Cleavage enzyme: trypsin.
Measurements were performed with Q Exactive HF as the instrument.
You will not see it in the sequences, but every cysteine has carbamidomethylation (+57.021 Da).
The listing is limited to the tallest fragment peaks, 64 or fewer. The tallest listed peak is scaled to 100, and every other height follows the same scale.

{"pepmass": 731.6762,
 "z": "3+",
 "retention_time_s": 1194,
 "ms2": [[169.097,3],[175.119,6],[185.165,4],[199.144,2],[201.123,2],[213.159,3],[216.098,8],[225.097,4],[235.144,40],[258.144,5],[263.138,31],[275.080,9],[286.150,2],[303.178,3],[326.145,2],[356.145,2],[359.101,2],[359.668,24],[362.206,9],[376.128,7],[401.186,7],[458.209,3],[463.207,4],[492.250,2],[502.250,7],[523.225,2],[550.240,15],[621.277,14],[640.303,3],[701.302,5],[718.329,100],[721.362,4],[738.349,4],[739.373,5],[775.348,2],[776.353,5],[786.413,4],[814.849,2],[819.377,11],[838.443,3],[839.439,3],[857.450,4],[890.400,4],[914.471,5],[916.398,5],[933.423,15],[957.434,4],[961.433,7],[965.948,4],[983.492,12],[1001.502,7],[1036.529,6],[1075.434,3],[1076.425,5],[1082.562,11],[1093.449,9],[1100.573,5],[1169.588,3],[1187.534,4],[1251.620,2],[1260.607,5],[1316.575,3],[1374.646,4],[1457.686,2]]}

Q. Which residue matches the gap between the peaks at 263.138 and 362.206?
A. Between the peaks lies a gap of 99.068, matching valine (V), for which the residue mass is 99.068.

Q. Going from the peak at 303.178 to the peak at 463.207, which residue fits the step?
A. Observed 160.029, residue mass 160.031, matched to cysteine (C) with carbamidomethylation.

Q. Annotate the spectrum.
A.
169.10,internal PA
175.12,y1
199.14,internal VV
216.10,internal NT
225.10,internal SH
235.14,a2
263.14,b2
275.08,internal CN
286.15,y2-17
303.18,y2
326.15,internal SHT
359.67,y6^2
362.21,b3
376.13,internal CNT
401.19,y7-18^2
458.21,y8-18^2
463.21,y3
492.25,b10-18^2
550.24,y4
621.28,y5
701.30,y6-17
718.33,y6
738.35,b14^2
786.41,b7
814.85,y15-17^2
819.38,y7
839.44,b8-18
857.45,b8
914.47,b9
933.42,y8
957.43,y18-17^2
965.95,y18^2
983.49,b10-18
1001.50,b10
1075.43,y9-18
1076.43,y9-17
1082.56,b11-18
1093.45,y9
1100.57,b11
1260.61,b12
1374.65,b13
1457.69,b14-18

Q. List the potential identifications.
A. YVVVSHTAGSVCNTPASCQR [confident]

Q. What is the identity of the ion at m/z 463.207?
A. The peak at m/z 463.207 belongs to y3, i.e. the last 3 residues (CQR), charge 1+.

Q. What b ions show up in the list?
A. b2, b3, b7, b8, b9, b10, b11, b12, b13 and b14.

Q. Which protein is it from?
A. Peptidoglycan recognition protein 1 (PGLYRP1, Q8SPP7), residues 50 to 69.